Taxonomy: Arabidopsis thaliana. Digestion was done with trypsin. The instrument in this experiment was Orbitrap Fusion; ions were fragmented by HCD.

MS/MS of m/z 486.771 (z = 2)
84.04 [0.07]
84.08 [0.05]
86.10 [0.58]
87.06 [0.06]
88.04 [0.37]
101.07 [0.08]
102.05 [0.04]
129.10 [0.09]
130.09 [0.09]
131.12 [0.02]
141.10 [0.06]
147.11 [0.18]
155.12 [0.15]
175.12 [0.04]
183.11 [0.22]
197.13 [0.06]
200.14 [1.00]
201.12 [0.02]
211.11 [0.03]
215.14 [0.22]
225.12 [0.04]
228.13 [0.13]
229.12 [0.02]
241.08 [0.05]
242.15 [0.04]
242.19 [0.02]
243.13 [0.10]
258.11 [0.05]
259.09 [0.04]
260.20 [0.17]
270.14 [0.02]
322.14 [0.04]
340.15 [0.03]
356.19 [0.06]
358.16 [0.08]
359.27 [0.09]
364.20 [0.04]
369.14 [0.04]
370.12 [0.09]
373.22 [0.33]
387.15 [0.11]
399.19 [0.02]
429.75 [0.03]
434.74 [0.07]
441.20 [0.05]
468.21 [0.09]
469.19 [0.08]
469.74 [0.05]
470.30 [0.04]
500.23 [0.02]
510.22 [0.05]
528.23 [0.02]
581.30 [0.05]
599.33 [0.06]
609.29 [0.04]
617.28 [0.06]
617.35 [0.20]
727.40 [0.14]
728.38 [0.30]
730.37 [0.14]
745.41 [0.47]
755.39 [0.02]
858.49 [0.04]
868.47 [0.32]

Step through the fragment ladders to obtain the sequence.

The precursor appears at m/z 486.771 with charge 2+; its neutral mass is 971.527 Da.

From a start of water plus a proton (19.018), the y ions read from the C-terminal end:
y1 147.11: +128.09 = K
y2 260.20: +113.09 = L/I
y3 359.27: +99.07 = V
y5 617.35: +258.08 = a gap consistent with E + E
y6 745.41: +128.06 = Q
y7 858.49: +113.08 = L/I
Final y -> MH+: 114.04 = N

Reading the b ions from the N-terminus, with a proton (1.007) as the start:
b2 228.13: +227.12 = tentatively A + R, or L/I + N, or Q + V, order unknown
b3 356.19: +128.06 = Q

Putting the steps together: NLQ(258.08 Da)VLK. This is not a full sequence. L is written for L/I.

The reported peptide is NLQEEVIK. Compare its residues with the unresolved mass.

258.08 Da is EE, whose residues add up to 258.085.
Calculated mass 971.529 Da; observed 971.527 Da.

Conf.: 99%
Labelled peaks: 84.04 -> E-H2O immonium, 84.08 -> K-NH3 immonium, 86.10 -> L/I immonium, 87.06 -> a1, 101.07 -> Q immonium, 102.05 -> E immonium, 129.10 -> y1-H2O, 130.09 -> y1-NH3, 147.11 -> y1, 200.14 -> a2, 201.12 -> internal-EV-CO, 211.11 -> b2-NH3, 228.13 -> b2, 229.12 -> internal-EV, 241.08 -> internal-EE-H2O, 242.15 -> internal-LQ, 242.19 -> y2-H2O, 258.11 -> internal-QE, 259.09 -> internal-EE, 260.20 -> y2, 340.15 -> internal-EEV-H2O, 356.19 -> b3, 358.16 -> internal-EEV, 359.27 -> y3, 364.20 -> y6-H2O++, 369.14 -> internal-QEE-H2O, 387.15 -> internal-QEE, 429.75 -> y7++, 468.21 -> b4-NH3, 470.30 -> y4-H2O, 500.23 -> internal-LQEE, 617.35 -> y5, 727.40 -> y6-H2O, 728.38 -> y6-NH3, 745.41 -> y6, 858.49 -> y7